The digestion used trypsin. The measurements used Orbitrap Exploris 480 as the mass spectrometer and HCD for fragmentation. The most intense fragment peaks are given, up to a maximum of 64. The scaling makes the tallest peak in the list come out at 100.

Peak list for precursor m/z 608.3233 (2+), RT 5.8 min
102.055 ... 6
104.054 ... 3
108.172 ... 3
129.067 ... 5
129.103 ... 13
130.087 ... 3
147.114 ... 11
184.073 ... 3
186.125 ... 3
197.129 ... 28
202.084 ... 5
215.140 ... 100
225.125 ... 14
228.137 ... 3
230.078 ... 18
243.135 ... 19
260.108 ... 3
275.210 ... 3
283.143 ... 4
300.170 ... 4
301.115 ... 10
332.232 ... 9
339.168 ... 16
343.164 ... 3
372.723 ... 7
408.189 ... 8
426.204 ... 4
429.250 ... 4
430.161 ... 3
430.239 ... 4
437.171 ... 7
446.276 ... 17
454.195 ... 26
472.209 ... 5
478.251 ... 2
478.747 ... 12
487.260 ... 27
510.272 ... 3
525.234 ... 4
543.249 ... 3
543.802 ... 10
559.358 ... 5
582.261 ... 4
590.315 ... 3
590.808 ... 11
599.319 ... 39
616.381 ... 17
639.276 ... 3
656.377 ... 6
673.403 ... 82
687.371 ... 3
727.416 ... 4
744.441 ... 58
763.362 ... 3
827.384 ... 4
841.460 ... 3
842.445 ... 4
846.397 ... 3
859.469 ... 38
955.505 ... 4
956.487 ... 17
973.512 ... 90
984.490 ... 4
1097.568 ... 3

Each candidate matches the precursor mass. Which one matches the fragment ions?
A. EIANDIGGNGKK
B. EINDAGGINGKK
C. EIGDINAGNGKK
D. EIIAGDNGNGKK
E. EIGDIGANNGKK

Option: B; peptide: EINDAGGINGKK.

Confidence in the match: near certain, 99%
Peak annotations: [(102.055, "a1+"), (129.067, "internal AG"), (129.103, "y1-H2O+"), (130.087, "y1-NH3+"), (147.114, "y1+"), (186.125, "internal GK"), (202.084, "internal ND-CO"), (215.140, "a2+"), (225.125, "b2-H2O+"), (228.137, "internal IN"), (230.078, "internal ND"), (243.135, "b2+"), (275.210, "y2+"), (300.170, "internal NGK"), (301.115, "internal NDA"), (332.232, "y3+"), (339.168, "b3-H2O+"), (343.164, "internal IND"), (372.723, "y8++"), (429.250, "y4-NH3+"), (430.239, "y9++"), (446.276, "y4+"), (454.195, "b4-H2O+"), (472.209, "b4+"), (478.251, "y10-H2O++"), (478.747, "y10-NH3++"), (487.260, "y10++"), (525.234, "b5-H2O+"), (543.249, "b5+"), (543.802, "y11++"), (559.358, "y5+"), (582.261, "b6-H2O+"), (599.319, "parent-H2O++"), (616.381, "y6+"), (639.276, "b7-H2O+"), (656.377, "y7-NH3+"), (673.403, "y7+"), (727.416, "y8-NH3+"), (744.441, "y8+"), (841.460, "y9-H2O+"), (842.445, "y9-NH3+"), (859.469, "y9+"), (955.505, "y10-H2O+"), (956.487, "y10-NH3+"), (973.512, "y10+")]